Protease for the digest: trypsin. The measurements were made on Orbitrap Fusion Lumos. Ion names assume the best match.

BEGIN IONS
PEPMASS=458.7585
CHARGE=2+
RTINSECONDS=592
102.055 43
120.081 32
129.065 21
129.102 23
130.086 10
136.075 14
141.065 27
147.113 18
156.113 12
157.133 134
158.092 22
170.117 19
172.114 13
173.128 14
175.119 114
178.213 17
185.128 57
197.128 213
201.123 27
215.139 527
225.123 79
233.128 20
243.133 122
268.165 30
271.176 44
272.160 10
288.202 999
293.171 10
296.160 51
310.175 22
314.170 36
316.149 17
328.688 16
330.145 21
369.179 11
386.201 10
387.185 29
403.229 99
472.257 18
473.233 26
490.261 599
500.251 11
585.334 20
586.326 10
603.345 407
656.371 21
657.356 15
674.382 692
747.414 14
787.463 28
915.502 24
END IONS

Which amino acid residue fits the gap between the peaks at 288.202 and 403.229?
The difference is 115.027, which corresponds to aspartate (D), residue mass 115.027.

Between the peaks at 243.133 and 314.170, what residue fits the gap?
The match is alanine (A): gap 71.037, residue mass 71.037.

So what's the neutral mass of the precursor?
Taking the proton mass 1.00728 off the m/z and then multiplying by 2 gives 915.502 Da.

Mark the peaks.
175.12 (y1 +R), 288.20 (y2 +L), 403.23 (y3 +D), 490.26 (y4 +S), 603.35 (y5 +L), 674.38 (y6 +A), 787.46 (y7 +L), 243.13 (b2 +EL), 314.17 (b3 +A), 158.09 (y1-NH3), 271.18 (y2-NH3), 386.20 (y3-NH3), 473.23 (y4-NH3), 585.33 (y5-H2O), 293.17 (y5-H2O++), 656.37 (y6-H2O), 657.36 (y6-NH3), 328.69 (y6-H2O++), 225.12 (b2-H2O), 296.16 (b3-H2O), 102.06 (a1), 215.14 (a2), 157.13 (LA-CO internal), 173.13 (LS-CO internal), 185.13 (LA internal), 201.12 (LS internal), 272.16 (ALS internal), 316.15 (LSD internal), 387.19 (ALSD internal)

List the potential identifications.
ELALSDLR, probability 99%

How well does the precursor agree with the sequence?
The theoretical value, m/z 458.7585, yields a relative error of -0.1 ppm.

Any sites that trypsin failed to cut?
There are none.